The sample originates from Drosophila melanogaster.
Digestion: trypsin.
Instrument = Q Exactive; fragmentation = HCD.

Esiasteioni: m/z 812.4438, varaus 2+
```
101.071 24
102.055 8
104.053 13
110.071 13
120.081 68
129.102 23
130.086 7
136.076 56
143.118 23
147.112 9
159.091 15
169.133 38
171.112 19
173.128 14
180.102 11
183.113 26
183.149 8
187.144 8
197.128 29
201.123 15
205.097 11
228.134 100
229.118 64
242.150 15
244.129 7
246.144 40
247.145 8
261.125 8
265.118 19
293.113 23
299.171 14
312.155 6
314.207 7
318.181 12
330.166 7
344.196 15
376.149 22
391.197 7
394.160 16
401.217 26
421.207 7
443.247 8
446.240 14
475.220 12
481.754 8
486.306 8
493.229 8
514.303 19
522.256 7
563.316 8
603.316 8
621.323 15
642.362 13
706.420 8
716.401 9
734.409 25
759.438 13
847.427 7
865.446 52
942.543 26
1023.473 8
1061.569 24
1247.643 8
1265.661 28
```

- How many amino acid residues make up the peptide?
  A total of 14 residues.

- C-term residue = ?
  That is valine (V).

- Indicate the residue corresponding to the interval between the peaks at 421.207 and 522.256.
  Observed difference: 101.049. Matching residue: threonine (T). Residue mass: 101.048.

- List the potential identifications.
  KYETVIMPVFGIQV
P(correct): 99%

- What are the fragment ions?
  246.144	y2 +QV
563.316	y5 +FGI
759.438	y7 +PV
421.207	b3 +KYE
522.256	b4 +T
621.323	b5 +V
734.409	b6 +I
865.446	b7 +M
481.754	b8 2+ +P
1061.569	b9 +V
1265.661	b11 +FG
228.134	y2-H2O
229.118	y2-NH3
603.316	b5-H2O
716.401	b6-H2O
1247.643	b11-H2O
299.171	internal-GIQ
312.155	internal-ETV-H2O
314.207	internal-TVI
318.181	internal-FGI
330.166	internal-ETV
344.196	internal-PVF
376.149	internal-YET-H2O
394.160	internal-YET
401.217	internal-PVFG
443.247	internal-ETVI
446.240	internal-FGIQ
493.229	internal-YETV
514.303	internal-PVFGI
642.362	internal-PVFGIQ
101.071	Imm-Q
102.055	Imm-E
104.053	Imm-M
120.081	Imm-F
136.076	Imm-Y
247.145	y2 13C

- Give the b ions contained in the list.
  b3, b4, b5, b6, b7, b8, b9 and b11.

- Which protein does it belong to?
  FACT complex subunit spt16 (dre4, Q8IRG6), residues 540 to 553.

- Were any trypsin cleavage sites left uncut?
  Yes, 1; the enzyme did not cut after K1.